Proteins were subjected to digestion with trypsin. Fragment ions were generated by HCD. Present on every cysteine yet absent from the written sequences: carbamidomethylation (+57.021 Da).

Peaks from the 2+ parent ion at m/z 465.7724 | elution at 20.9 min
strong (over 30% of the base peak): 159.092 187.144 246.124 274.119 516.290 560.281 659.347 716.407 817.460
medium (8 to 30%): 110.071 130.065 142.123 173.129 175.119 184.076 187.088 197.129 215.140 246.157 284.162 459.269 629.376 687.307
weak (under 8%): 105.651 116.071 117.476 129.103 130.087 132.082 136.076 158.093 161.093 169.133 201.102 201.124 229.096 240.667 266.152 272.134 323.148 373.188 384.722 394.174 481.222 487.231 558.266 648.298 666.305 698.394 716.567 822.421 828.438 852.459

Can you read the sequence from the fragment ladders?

Precursor record: m/z 465.7724 | charge 2+ | neutral mass 929.530 Da.

y series, C-terminal end first, starting from the mass of water plus a proton (19.018):
y1 175.119: +156.101 = R
y? 459.269: +284.150 = tentatively Q + R, order unknown
y? 516.290: +57.021 = G
y? 629.376: +113.086 = L/I
y? 716.407: +87.031 = S
y? 817.460: +101.053 = T
Last y -> MH+ (whole peptide): 113.08 = L/I

Putting the steps together: LTSLG[284.150 Da]R. This is not a full sequence. Each L may be isoleucine.

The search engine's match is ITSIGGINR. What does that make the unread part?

GIN accounts for the 284.150 gap (calc. 284.148).
Total: 929.529 Da calculated, 929.530 Da from the precursor.

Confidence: 99%
Ions assigned:
- y7, 716.407
- y5, 516.290
- y8, 817.460
- a2, 187.144
- y6, 629.376
- b3-18, 284.162
- y1, 175.119
- b2, 215.140
- b2-18, 197.129
- y4, 459.269
- y1-17, 158.093
- y7-18, 698.394
- y2-17, 272.134